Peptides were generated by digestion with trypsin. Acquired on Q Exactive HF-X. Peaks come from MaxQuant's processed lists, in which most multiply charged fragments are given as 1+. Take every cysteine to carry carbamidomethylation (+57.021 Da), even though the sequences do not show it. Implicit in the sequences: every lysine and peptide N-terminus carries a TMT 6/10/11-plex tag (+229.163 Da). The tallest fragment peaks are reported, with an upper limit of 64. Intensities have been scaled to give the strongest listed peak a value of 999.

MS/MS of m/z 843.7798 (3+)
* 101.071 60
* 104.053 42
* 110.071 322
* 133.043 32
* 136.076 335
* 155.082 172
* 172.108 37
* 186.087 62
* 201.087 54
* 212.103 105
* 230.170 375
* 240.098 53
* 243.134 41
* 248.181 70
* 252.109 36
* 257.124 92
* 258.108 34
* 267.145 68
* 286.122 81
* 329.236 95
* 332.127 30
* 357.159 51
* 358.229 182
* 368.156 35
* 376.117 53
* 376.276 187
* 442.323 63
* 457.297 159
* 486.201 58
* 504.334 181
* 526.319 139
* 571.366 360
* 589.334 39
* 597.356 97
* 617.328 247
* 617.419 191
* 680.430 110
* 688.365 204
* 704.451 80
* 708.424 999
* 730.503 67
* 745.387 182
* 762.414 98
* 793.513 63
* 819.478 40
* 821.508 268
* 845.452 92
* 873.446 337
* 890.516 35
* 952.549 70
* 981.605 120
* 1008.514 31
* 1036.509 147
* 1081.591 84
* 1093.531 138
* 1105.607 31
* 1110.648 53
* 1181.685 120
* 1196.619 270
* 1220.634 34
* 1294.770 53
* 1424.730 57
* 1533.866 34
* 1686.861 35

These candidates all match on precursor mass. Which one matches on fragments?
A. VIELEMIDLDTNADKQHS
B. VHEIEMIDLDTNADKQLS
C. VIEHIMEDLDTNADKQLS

Option C. Counting the matched b and y ions gives 5 for A, 10 for B and 14 for C.

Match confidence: 0.99
Peak assignments:
  704.451 y4
  819.478 y5
  890.516 y6
  1105.607 y8
  1220.634 y9
  329.236 b1
  442.323 b2
  571.366 b3
  708.424 b4
  821.508 b5
  952.549 b6
  1081.591 b7
  1196.619 b8
  1424.730 b10
  680.430 a4
  793.513 a5
  376.117 internal-MED
  101.071 immonium Q
  104.053 immonium M
  110.071 immonium H
  230.170 whole tag